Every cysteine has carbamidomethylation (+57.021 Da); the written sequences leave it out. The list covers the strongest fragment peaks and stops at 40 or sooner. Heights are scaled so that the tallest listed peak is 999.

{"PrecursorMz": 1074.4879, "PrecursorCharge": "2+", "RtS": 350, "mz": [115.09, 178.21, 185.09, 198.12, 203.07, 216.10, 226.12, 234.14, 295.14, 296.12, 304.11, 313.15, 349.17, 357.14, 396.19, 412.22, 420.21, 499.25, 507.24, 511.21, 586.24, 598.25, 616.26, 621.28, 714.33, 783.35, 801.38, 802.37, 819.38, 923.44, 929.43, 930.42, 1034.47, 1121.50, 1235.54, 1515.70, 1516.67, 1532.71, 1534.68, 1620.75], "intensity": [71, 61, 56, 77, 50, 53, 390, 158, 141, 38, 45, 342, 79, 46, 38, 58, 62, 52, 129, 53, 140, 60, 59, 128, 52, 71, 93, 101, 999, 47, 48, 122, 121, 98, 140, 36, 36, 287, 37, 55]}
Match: SDTPQSPSLNSSQPTNSADSK (prob. 0.99)
Formula: C85H138N26O39
Mass error: -0.1 ppm
Cleavages seen: 12 of 20
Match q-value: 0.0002
Labelled peaks: 819.38 = y8, 226.12 = internal PQ, 313.15 = internal PQS, 1532.71 = y15, 234.14 = y2, 295.14 = internal PQS-H2O, 1235.54 = y12, 586.24 = internal PTNSAD, 507.24 = y5, 621.28 = y6, 930.42 = y9-NH3, 1034.47 = y10, 1121.50 = y11, 801.38 = y8-H2O, 349.17 = y3, 198.12 = internal PQ-CO, 420.21 = y4, 598.25 = b6-H2O, 616.26 = b6, 412.22 = internal PSLN, 185.09 = internal SP, 511.21 = b5-H2O, 216.10 = internal QS, 499.25 = internal PSLNS, 203.07 = b2, 929.43 = y9-H2O, 304.11 = b3, 1515.70 = y15-NH3

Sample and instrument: Sample conditions: material: cells. The enzyme used for digestion was trypsin. Instrument of acquisition: Orbitrap Fusion Lumos.